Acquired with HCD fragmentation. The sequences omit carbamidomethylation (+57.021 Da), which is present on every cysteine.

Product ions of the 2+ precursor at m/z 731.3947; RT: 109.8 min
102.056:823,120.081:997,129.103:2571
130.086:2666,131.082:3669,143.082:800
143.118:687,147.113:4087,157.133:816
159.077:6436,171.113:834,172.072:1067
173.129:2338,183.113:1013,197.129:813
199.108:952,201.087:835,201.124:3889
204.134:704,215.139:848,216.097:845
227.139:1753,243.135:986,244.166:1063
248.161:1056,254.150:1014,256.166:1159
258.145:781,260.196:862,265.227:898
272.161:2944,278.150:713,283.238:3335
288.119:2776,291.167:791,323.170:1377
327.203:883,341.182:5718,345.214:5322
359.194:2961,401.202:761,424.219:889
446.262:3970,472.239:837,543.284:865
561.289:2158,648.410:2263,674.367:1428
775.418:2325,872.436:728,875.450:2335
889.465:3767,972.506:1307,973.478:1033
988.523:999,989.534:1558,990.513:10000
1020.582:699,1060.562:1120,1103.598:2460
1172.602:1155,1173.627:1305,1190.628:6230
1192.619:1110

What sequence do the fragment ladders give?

The 2+ precursor at m/z 731.3947 corresponds to a neutral mass of 1460.775 Da.

The y series is read from the C-terminus and starts from water plus a proton (19.018):
y1 147.113: +128.095 = K
y2 248.161: +101.048 = T
y3 345.214: +97.053 = P
y4 446.262: +101.048 = T
y5 561.289: +115.027 = D
y6 674.367: +113.078 = L/I
y7 775.418: +101.051 = T
y8 889.465: +114.047 = N
y9 990.513: +101.048 = T
y10 1103.598: +113.085 = L/I
y11 1190.628: +87.030 = S
Subtracting the last y ion from MH+: 271.15 = residues not identified by this step

b ladder from the N-terminus, baseline proton = 1.007:
b2 159.077: +158.070 = maybe A + S, or G + T; order not shown
b3 272.161: +113.084 = L/I
b4 359.194: +87.033 = S

That gives {158.070}LSLTNTLDTPTK; these steps do not settle the rest. I and L are not distinguished.

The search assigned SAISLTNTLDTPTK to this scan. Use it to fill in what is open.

- SA: calculated 158.069, observed 158.070
Calculated mass 1460.772 Da; observed 1460.775 Da.

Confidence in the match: confident
Fragment ions: 129.103 [y1-H2O] | 130.086 [y1-NH3] | 131.082 [a2] | 147.113 [y1] | 159.077 [b2] | 171.113 [internal TP-CO] | 173.129 [internal IS-CO] | 183.113 [internal IS-H2O] | 197.129 [internal LT-H2O] | 199.108 [internal TP] | 201.124 [internal IS] | 215.139 [internal LT] | 216.097 [internal TN] | 244.166 [a3] | 248.161 [y2] | 254.150 [b3-H2O] | 272.161 [b3] | 327.203 [y3-H2O] | 341.182 [b4-H2O] | 345.214 [y3] | 359.194 [b4] | 446.262 [y4] | 543.284 [y5-H2O] | 561.289 [y5] | 674.367 [y6] | 775.418 [y7] | 872.436 [y8-NH3] | 889.465 [y8] | 972.506 [y9-H2O] | 973.478 [y9-NH3] | 990.513 [y9] | 1103.598 [y10] | 1190.628 [y11]